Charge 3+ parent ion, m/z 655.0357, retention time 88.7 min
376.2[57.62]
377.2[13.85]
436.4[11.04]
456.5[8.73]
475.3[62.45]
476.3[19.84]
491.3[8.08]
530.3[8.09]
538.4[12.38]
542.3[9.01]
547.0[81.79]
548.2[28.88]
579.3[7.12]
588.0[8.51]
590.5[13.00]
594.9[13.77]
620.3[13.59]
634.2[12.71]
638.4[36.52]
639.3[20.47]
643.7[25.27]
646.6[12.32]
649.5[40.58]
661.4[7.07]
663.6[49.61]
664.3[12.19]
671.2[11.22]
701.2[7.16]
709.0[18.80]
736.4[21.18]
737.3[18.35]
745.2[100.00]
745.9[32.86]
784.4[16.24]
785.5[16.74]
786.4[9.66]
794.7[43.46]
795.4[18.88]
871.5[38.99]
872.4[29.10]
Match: [+229.1629]-QAIELSPDNQYVK[+229.1629] (almost certain)
Modified residues: a TMT 6/10/11-plex tag on the N-terminus and a TMT 6/10/11-plex tag on K13 | Molecular formula: C82[13C]8H145N19[15N]2O27 | Matched intensity: 58% | Backbone bonds with an ion: 5 of 12 | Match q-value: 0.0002 | Organism: Homo sapiens | Observed mass: 1962.085 Da | Order taken from the database: Q1-L5, P7-Q10
Fragment annotation: 376.2 (y1+), 377.2 (y1+ isotope), 436.4 (b6++), 475.3 (y2+), 476.3 (y2+ isotope), 542.3 (b3+ or b8++), 547.0 (y7++), 590.5 (y8++ or b9-H2O++), 638.4 (y3+), 663.6 (b10++), 745.2 (b11++), 784.4 (b5+), 785.5 (b12-H2O++), 794.7 (b12++), 871.5 (b6+)

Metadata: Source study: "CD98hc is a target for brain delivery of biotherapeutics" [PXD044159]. Organism(s): Homo sapiens. Proteolysis was carried out with trypsin. For these measurements the instrument was Orbitrap Fusion and fragmentation was done by CID. Fragment masses are of low resolution, good to about 0.5 m/z.